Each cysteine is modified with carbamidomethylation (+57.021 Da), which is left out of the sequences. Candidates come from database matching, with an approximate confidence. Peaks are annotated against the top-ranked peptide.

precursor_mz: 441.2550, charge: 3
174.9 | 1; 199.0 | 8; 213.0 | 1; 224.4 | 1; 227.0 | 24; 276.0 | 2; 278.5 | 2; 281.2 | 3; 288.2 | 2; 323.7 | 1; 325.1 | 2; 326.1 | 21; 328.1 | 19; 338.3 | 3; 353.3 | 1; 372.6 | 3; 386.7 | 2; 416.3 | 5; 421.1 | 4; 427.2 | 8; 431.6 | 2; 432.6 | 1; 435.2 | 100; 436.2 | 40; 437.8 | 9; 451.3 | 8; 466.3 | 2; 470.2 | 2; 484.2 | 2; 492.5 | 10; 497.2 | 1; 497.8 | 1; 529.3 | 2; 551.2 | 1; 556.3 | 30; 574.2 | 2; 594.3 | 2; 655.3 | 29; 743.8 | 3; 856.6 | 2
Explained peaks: y2 +YR 338.3; y3 +L 451.3; y5 2+ +TV 326.1; b10 2+ 492.5; b9-H2O 2+ 427.2; p-H2O 3+ 435.2
First choice: KVTVGGETVLYR, 95%
Chemical formula: C59H100N16O18
Cleavages seen: 3 of 11
Protein: CO dehydrogenase/acetyl-CoA synthase delta subunit, TIM barrel (dsmv_0561, S7TGG6)
Residues: 72-83
Order not shown by the fragments: K1-E7, T8-V9, Y11-R12

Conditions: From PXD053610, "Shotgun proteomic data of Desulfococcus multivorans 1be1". Sample origin: Desulfococcus multivorans DSM 2059. Proteogenomic study of how Desulfobacteraceae sulfate-reducing bacteria achieve nutritional versatility. Desulfococcus multivorans 1be1 was grown on many single substrates (17 conditions), and whole-cell soluble proteomes from three biological replicates per substrate were profiled by shotgun LC-MS/MS to find substrate-specific and constitutive proteins. Conditions of this sample: strain: 1be1 (DSM 2059); material: cells; extract: whole-cell lysate, tryptic digest (soluble proteins, shotgun). The sample was digested using trypsin. Run on Bruker Daltonics amaZon series. Fragment masses are of low resolution, good to about 0.5 m/z.